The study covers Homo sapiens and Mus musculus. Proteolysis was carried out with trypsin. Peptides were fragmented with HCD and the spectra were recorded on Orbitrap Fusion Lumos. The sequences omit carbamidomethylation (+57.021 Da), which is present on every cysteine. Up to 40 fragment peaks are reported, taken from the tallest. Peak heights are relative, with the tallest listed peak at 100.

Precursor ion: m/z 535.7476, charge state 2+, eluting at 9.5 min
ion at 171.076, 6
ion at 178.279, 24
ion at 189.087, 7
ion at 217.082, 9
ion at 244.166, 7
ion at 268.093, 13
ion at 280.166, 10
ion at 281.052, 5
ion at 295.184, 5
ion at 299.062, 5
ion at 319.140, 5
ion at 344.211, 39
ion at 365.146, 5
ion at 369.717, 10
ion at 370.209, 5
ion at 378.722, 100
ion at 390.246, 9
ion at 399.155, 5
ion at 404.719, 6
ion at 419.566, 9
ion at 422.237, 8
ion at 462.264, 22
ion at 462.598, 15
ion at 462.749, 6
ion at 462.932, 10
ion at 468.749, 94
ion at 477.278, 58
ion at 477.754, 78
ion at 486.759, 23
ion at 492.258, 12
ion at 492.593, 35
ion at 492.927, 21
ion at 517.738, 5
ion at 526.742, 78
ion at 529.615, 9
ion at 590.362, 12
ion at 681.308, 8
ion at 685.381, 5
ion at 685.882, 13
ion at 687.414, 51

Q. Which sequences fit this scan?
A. ESS(+79.97)PLSSRK
Match probability: 0.99
Next best: n/a

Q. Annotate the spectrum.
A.
378.722: y7-H3PO4 2+
526.742: prec-H2O 2+
477.278: y4
687.414: y6
344.211: y6 2+
486.759: prec-H3PO4 2+
590.362: y5
390.246: y3
217.082: b2
422.237: y8-H3PO4 2+
189.087: a2

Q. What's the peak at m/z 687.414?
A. At m/z 687.414: y6, corresponding to the last 6 residues (PLSSRK), charge 1+.

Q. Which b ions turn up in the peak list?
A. b2.

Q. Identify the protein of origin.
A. Phosphatidate phosphatase LPIN1 (LPIN1, Q14693, Homo sapiens), residues 292 to 300.

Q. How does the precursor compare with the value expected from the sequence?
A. From the calculated m/z, 535.7475, an error of +0.1 ppm follows.